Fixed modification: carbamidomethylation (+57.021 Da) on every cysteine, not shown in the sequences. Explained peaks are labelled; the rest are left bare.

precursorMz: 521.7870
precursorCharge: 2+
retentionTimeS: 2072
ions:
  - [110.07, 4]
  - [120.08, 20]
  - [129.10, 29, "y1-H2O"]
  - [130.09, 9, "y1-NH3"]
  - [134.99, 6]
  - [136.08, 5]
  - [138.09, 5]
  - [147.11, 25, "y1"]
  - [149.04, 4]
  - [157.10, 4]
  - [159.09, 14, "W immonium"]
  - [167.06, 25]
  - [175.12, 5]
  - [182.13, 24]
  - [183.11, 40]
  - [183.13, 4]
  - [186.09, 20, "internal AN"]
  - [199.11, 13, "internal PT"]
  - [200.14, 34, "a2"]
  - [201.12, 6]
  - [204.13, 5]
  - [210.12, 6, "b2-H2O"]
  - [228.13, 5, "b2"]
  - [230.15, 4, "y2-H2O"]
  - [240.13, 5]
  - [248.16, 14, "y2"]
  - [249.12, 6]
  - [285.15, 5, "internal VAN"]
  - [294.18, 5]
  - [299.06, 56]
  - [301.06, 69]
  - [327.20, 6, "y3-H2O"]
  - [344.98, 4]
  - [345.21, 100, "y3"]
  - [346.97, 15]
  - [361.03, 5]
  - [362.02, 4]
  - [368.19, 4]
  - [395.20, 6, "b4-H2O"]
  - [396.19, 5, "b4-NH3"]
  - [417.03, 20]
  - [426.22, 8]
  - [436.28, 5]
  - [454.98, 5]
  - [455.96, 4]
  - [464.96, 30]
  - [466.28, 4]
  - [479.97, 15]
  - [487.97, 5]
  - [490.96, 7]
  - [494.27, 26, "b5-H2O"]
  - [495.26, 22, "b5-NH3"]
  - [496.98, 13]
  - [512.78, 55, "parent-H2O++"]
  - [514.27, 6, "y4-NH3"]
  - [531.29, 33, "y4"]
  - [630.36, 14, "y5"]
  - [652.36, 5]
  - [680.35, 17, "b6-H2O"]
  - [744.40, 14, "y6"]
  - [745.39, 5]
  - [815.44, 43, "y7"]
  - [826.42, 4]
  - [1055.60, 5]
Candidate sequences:
1) QVANVWPTK (prob. 99%)
Elemental formula: C48H75N13O13
Theoretical neutral mass: 1041.5607 Da
Precursor error: -1.2 ppm
Matched intensity: 53%
Bond coverage: 7 of 8
Protein match: Anaphase-promoting complex subunit 1 (ANAPC1, Q9H1A4)
Residues: 176-184
Species: Homo sapiens
Measured neutral mass: 1041.559 Da

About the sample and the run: The biological source of the sample is Homo sapiens. Dissociation method: HCD.